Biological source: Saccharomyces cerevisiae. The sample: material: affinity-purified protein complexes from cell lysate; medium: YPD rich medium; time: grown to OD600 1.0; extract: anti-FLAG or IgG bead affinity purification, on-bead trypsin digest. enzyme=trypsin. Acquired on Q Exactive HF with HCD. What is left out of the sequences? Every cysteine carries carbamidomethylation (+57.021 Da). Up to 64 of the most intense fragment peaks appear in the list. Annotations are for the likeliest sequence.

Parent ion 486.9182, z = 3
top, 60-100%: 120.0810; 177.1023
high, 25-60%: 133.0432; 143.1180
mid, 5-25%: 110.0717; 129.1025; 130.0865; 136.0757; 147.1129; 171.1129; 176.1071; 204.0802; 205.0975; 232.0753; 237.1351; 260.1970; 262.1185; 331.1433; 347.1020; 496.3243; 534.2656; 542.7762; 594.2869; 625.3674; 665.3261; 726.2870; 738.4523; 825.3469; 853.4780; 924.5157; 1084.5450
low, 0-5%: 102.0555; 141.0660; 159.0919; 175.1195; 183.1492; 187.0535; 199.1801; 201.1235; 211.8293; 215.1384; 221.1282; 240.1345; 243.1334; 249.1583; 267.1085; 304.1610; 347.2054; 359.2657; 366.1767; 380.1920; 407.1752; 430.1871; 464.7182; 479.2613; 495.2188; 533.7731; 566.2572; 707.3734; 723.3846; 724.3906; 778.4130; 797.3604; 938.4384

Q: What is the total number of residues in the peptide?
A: It contains 13 residues.

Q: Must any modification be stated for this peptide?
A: No.

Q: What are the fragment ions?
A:
- y1, 147.1129
- y2, 260.1970
- y3, 359.2657
- y4, 496.3243
- y5, 625.3674
- y6, 738.4523
- y7, 853.4780
- y8, 924.5157
- y9, 1084.5450
- y9^2, 542.7762
- b2, 205.0975
- b3, 262.1185
- y1-18, 129.1025
- y1-17, 130.0865
- y9-18^2, 533.7731
- y9-17^2, 534.2656
- a2, 177.1023
- int. GI-28, 143.1180
- int. GI, 171.1129
- int. CA-28, 204.0802
- int. LE-28, 215.1384
- int. CA, 232.0753
- int. HV, 237.1351
- int. LE, 243.1334
- int. EH, 267.1085
- int. GIC, 331.1433
- int. CAD, 347.1020
- int. EHV, 366.1767
- int. LEH, 380.1920
- int. LEHV, 479.2613
- int. DLEH, 495.2188
- imm. E, 102.0555
- imm. H, 110.0717
- imm. F, 120.0810
- imm. C(cam), 133.0432

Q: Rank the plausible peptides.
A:
- GFGICADLEHVLK: 99%

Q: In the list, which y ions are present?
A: y1, y2, y3, y4, y5, y6, y7, y8 and y9.

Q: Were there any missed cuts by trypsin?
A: Missed sites: 0.

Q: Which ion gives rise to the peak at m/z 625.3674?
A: m/z 625.3674, ion y5, the last 5 residues (EHVLK), charge 1+.

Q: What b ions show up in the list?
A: b2 and b3.